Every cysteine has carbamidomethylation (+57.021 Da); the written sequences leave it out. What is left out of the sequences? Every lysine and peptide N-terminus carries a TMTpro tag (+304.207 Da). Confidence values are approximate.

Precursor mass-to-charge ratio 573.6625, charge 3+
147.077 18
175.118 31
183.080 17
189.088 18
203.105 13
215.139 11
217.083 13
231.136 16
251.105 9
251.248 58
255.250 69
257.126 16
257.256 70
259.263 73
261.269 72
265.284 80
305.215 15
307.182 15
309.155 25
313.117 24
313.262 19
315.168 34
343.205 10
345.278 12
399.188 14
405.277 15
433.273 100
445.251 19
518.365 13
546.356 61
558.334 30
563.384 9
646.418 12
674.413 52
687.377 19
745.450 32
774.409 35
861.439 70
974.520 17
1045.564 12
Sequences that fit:
1. QLQALSSELAQAR	99%
Mods: only the fixed ones
Calculated monoisotopic mass: 1717.9647 Da
Precursor error: +0.5 ppm
Backbone bonds with an ion: 10 of 12
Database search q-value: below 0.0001
Residues the ladder does not order: A10-A12
Matched peaks:
433.27  b1
861.44  y8
546.36  b2
674.41  b3
774.41  y7
745.45  b4
175.12  y1
558.33  y5
687.38  y6
445.25  y4
189.09  SE-CO internal
974.52  y9
305.22  whole tag
405.28  a1
217.08  SE internal
518.37  a2
646.42  a3
1045.56  y10

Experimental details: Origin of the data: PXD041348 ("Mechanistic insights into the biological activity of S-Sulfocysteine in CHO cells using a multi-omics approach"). The sample was prepared from Cricetulus griseus. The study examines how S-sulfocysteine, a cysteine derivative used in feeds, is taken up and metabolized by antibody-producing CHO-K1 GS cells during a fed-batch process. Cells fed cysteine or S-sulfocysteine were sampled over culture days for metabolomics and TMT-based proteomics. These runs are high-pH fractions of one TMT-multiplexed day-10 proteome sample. Conditions of this sample: run type: fraction series; strain: CHO-K1 GS; material: cells; extract: tryptic peptides, high pH reversed-phase fraction; fraction: fraction 3. The proteins were cleaved with trypsin. Instrument for these spectra: timsTOF Pro.